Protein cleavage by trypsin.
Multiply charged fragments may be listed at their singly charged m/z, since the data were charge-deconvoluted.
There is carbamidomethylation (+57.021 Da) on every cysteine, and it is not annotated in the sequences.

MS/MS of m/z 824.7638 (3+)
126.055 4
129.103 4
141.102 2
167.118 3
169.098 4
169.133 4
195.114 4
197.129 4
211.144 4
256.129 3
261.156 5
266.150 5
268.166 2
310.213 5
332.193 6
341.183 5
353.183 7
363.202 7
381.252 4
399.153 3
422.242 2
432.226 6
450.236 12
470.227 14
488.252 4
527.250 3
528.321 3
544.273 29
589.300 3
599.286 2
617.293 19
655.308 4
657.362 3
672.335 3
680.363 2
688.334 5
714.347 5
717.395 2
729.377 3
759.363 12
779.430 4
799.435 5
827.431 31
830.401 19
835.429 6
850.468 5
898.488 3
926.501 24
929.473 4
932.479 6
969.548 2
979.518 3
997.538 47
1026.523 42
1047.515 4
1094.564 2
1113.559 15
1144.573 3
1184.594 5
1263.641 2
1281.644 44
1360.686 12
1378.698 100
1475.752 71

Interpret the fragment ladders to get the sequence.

The precursor, m/z 824.7638 with charge state 3+, has neutral mass 2471.270 Da.

The y series is read from the C-terminus and starts from water plus a proton (19.018):
y2 261.156: +242.138 = a gap that could be E + L/I, or K + N
y3 332.193: +71.037 = A
y5 544.273: +212.080 = a gap that could be D + P
y6 672.335: +128.062 = Q
y7 759.363: +87.028 = S
y8 830.401: +71.038 = A
y9 929.473: +99.072 = V
y10 1026.523: +97.050 = P
y11 1113.559: +87.036 = S
y12 1184.594: +71.035 = A
y13 1281.644: +97.050 = P
y14 1378.698: +97.054 = P
y15 1475.752: +97.054 = P
Spacing between the final y ion and MH+: 996.52 = a gap, left open

Stepping through the b ions from the N-terminus, beginning from a proton (1.007):
b? 488.252: +487.245 = a gap, left open
b? 617.293: +129.041 = E
b? 714.347: +97.054 = P
b? 827.431: +113.084 = L/I
b? 926.501: +99.070 = V
b? 997.538: +71.037 = A

What the steps support is <487.245>EPLVAPPPASPVASQ<212.080>A<242.138>; they leave the rest open. Leu and Ile weigh the same, so both are written L.

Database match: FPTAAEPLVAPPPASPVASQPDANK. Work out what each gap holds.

- FPTAA: calculated 487.243, observed 487.245
- PD: calculated 212.080, observed 212.080
- NK: calculated 242.138, observed 242.138
Whole peptide: calculated 2471.270 Da, measured 2471.270.

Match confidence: 99%
Peak assignments: y1-H2O 129.103; int AP-CO 141.102; int PP-CO 167.118; int AP 169.098; int PV-CO 169.133; int PP 195.114; int PV 197.129; int PL 211.144; int PAS 256.129; y2 261.156; int APP 266.150; int VAP 268.166; int PLV 310.213; y3 332.193; int PTAA 341.183; int PPAS 353.183; int APPP 363.202; int PLVA 381.252; int PPPAS 450.236; int PTAAE 470.227; b5 488.252; y5-NH3 527.250; y5 544.273; a6 589.300; b6-H2O 599.286; b6 617.293; y6-NH3 655.308; y6 672.335; b7 714.347; y15-H2O^2+ 729.377; y7 759.363; a8 799.435; b8 827.431; y8 830.401; b9 926.501; y9 929.473; a10 969.548; b10-H2O 979.518; b10 997.538; y10 1026.523; y11 1113.559; y12 1184.594; y13-H2O 1263.641; y13 1281.644; y14-H2O 1360.686; y14 1378.698; y15 1475.752